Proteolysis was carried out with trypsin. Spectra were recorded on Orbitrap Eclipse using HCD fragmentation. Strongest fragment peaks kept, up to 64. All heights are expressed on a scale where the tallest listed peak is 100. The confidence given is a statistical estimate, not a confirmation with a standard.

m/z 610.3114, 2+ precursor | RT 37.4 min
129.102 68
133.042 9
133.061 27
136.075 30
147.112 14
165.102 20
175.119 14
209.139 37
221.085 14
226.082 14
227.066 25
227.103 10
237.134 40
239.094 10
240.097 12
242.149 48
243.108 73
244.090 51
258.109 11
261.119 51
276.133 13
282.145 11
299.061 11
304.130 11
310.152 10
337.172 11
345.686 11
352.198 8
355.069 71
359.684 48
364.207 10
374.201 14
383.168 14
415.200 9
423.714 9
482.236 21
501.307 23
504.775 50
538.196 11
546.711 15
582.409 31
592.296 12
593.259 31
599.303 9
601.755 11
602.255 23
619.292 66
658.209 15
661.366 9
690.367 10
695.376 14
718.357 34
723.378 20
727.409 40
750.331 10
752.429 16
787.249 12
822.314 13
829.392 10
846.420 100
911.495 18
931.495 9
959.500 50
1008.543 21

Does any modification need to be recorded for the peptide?
Nope.

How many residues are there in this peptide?
Peptide length = 12 residues.

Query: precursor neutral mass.
1218.608 Da, from (m/z − 1.00728) × 2.

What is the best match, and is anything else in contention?
HVPGGGNVQIQN, probability 0.99

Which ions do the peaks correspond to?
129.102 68 unassigned
133.042 9 unassigned
133.061 27 y1
136.075 30 unassigned
147.112 14 unassigned
165.102 20 unassigned
175.119 14 unassigned
209.139 37 a2
221.085 14 unassigned
226.082 14 unassigned
227.066 25 unassigned
227.103 10 unassigned
237.134 40 b2
239.094 10 unassigned
240.097 12 unassigned
242.149 48 unassigned
243.108 73 y2-H2O
244.090 51 y2-NH3
258.109 11 unassigned
261.119 51 y2
276.133 13 unassigned
282.145 11 unassigned
299.061 11 unassigned
304.130 11 unassigned
310.152 10 b7++
337.172 11 unassigned
345.686 11 unassigned
352.198 8 unassigned
355.069 71 unassigned
359.684 48 b8++
364.207 10 unassigned
374.201 14 y3
383.168 14 internal-PGGGN
415.200 9 b9-NH3++
423.714 9 b9++
482.236 21 internal-PGGGNV
501.307 23 unassigned
504.775 50 unassigned
538.196 11 unassigned
546.711 15 unassigned
582.409 31 unassigned
592.296 12 unassigned
593.259 31 unassigned
599.303 9 unassigned
601.755 11 unassigned
602.255 23 unassigned
619.292 66 b7
658.209 15 unassigned
661.366 9 unassigned
690.367 10 a8
695.376 14 unassigned
718.357 34 b8
723.378 20 unassigned
727.409 40 unassigned
750.331 10 unassigned
752.429 16 unassigned
787.249 12 unassigned
822.314 13 unassigned
829.392 10 b9-NH3
846.420 100 b9
911.495 18 unassigned
931.495 9 unassigned
959.500 50 b10
1008.543 21 unassigned

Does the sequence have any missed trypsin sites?
No site was missed.

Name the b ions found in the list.
b2, b7, b8, b9 and b10.

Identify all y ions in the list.
y1, y2 and y3.